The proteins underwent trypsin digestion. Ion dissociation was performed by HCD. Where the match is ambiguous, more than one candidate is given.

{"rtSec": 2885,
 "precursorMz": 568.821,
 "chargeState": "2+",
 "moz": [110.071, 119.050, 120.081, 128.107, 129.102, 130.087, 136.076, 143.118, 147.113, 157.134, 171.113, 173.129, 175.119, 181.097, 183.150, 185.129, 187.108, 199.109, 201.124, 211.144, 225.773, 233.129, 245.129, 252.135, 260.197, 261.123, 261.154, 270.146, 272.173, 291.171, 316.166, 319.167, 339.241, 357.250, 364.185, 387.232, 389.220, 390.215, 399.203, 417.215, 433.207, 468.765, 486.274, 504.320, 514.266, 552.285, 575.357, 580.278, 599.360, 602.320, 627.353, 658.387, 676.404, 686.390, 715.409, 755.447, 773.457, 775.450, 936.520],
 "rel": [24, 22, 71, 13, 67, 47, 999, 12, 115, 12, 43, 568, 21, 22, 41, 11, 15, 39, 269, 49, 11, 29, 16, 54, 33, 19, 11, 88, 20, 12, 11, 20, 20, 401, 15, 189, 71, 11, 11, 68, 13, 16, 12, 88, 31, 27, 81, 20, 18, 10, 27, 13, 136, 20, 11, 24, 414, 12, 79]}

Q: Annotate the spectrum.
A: y1 +K (147.113); y2 +L (260.197); y3 +P (357.250); y4 +F (504.320); y5 +A (575.357); y6 +T (676.404); y7 +P (773.457); y7++ (387.232); y8 +Y (936.520); y8++ (468.765); b2 +SL (201.124); b3 +Y (364.185); y1-H2O (129.102); y1-NH3 (130.087); y3-H2O (339.241); y7-H2O (755.447); a2 (173.129); internal-PT-CO (171.113); internal-PT-H2O (181.097); internal-PL-CO (183.150); internal-PT (199.109); internal-PL (211.144); internal-YP-CO (233.129); internal-FP (245.129); internal-PTA-H2O (252.135); internal-YP (261.123); internal-PTA (270.146); internal-AFP (316.166); internal-PTAF (417.215); internal-YPTA (433.207); internal-PTAFP (514.266); internal-PTAFPL (627.353); imm. F (120.081); imm. Y (136.076)

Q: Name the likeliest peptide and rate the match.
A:
  SLYPTAFPLK (near certain)

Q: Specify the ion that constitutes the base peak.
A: m/z: 136.076 | Ion: imm. Y | Description: the immonium ion of tyrosine

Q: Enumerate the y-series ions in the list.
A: y1, y2, y3, y4, y5, y6, y7 and y8.

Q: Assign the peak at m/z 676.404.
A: The signal at m/z 676.404 is annotated y6: the last 6 residues (TAFPLK), charge 1+.

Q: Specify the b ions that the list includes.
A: b2 and b3.